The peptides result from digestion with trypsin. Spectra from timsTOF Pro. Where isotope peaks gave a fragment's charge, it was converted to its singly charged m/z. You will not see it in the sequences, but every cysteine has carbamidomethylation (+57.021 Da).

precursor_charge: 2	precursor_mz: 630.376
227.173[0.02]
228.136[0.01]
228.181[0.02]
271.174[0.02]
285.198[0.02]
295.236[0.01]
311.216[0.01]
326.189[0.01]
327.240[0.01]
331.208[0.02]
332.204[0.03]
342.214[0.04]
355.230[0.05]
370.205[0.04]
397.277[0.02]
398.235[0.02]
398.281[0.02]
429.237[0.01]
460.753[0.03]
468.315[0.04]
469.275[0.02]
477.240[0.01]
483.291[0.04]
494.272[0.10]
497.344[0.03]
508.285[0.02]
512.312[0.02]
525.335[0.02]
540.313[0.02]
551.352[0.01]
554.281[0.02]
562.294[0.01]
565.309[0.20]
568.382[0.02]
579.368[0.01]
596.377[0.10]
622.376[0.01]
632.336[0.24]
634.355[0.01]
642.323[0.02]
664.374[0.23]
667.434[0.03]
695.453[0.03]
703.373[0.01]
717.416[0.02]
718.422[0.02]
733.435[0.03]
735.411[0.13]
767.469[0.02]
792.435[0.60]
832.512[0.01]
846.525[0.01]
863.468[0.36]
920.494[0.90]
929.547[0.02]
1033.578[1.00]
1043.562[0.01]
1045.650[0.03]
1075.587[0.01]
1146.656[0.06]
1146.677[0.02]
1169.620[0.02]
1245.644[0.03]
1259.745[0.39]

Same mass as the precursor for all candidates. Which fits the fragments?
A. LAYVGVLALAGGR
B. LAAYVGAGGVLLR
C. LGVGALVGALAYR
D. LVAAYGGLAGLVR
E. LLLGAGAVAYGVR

The answer is LLLGAGAVAYGVR, option E. The matched b and y ions number 1 for A, 2 for B, 2 for C, 3 for D and 18 for E.

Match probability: 99%
Ion assignments: 227.173 = b2+; 228.136 = int GAV; 331.208 = y3+; 397.277 = b4+; 460.753 = y10++; 468.315 = b5+; 477.240 = y4-NH3+; 494.272 = y4+; 497.344 = a6+; 525.335 = b6+; 565.309 = y5+; 568.382 = a7+; 596.377 = b7+; 664.374 = y6+; 695.453 = b8+; 735.411 = y7+; 792.435 = y8+; 863.468 = y9+; 920.494 = y10+; 929.547 = b10+; 1033.578 = y11+; 1146.656 = y12+; 1259.745 = parent+